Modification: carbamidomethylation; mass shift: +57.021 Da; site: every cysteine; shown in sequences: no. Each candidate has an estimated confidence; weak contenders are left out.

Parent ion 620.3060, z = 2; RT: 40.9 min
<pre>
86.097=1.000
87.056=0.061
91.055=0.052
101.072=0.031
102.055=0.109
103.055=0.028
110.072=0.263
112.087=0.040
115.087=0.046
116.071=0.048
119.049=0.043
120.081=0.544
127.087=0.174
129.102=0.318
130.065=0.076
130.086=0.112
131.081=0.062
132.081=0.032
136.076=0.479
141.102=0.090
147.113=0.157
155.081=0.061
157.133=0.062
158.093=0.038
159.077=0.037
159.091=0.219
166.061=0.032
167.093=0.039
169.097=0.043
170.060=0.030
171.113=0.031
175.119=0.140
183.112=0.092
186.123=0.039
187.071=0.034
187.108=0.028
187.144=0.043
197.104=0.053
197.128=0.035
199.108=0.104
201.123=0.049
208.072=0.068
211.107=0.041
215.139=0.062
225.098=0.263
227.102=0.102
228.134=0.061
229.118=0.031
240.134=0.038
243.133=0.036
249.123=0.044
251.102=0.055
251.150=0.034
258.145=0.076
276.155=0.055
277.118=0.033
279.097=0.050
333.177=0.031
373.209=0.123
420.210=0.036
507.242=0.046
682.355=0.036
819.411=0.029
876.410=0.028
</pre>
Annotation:
y1 +K 147.113
y2 +E 276.155
y3 +G 333.177
y4 +S 420.210
y5 +S 507.242
b2 +LN 228.134
y1-H2O 129.102
y1-NH3 130.086
y2-H2O 258.145
b2-NH3 211.107
imm(L/I) 86.097
imm(N) 87.056
imm(E) 102.055
imm(F) 120.081
imm(W) 159.091
Candidate: LNWATFSSGEK
Probability correct: 99%
Modifications: none; Elemental formula: C56H82N14O18; Precursor error: +3.5 ppm; Intensity explained: 45%; Bonds covered: 6 of 10; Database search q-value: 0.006; Neutral mass: 1238.597 Da

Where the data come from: The enzyme used for digestion was trypsin. Fragmented using HCD.